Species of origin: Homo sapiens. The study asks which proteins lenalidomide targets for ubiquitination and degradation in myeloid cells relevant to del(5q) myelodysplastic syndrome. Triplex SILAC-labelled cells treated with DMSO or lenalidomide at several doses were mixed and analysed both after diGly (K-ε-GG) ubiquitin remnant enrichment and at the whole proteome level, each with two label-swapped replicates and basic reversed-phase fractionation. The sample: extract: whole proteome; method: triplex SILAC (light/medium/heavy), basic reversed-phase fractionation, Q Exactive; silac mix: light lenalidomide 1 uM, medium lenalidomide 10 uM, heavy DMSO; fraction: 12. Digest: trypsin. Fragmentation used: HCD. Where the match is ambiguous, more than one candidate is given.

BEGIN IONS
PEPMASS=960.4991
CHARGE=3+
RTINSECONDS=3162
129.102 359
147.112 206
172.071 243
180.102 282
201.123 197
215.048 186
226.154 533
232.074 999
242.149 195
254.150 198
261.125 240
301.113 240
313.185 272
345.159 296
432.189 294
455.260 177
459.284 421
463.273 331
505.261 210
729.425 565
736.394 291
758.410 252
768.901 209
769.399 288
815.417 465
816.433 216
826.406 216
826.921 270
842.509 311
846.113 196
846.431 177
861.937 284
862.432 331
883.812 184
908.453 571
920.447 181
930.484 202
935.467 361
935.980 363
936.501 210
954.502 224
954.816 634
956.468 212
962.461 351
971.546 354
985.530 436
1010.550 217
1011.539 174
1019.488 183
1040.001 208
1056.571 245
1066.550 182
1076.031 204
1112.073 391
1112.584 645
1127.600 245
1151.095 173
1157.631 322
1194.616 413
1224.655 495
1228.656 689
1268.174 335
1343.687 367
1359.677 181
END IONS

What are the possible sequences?
AC[Carbamidomethyl]ISPKPQKPWDKDAWEIPRESIK - 0.99

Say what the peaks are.
129.102 -> y1-H2O, 147.112 -> y1, 201.123 -> internal IS, 226.154 -> internal PK, 232.074 -> b2, 313.185 -> internal SPK, 345.159 -> b3, 432.189 -> b4, 729.425 -> y6, 736.394 -> y12++, 768.901 -> b13++, 769.399 -> b13++ 13C, 826.406 -> b14++, 842.509 -> y7, 861.937 -> b15++, 862.432 -> b15++ 13C, 935.467 -> y15++, 954.502 -> precursor-H2O+++, 954.816 -> precursor-NH3+++, 971.546 -> y8, 1010.550 -> b9, 1019.488 -> b17++, 1076.031 -> b18++, 1112.073 -> y18++, 1112.584 -> y18++ 13C, 1157.631 -> y9, 1224.655 -> y20++, 1228.656 -> y10, 1268.174 -> y21++, 1343.687 -> y11

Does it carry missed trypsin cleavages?
2 altogether: after K13 and R20.

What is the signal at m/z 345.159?
What appears at m/z 345.159 is b3, namely the first 3 residues (ACI), charge 1+.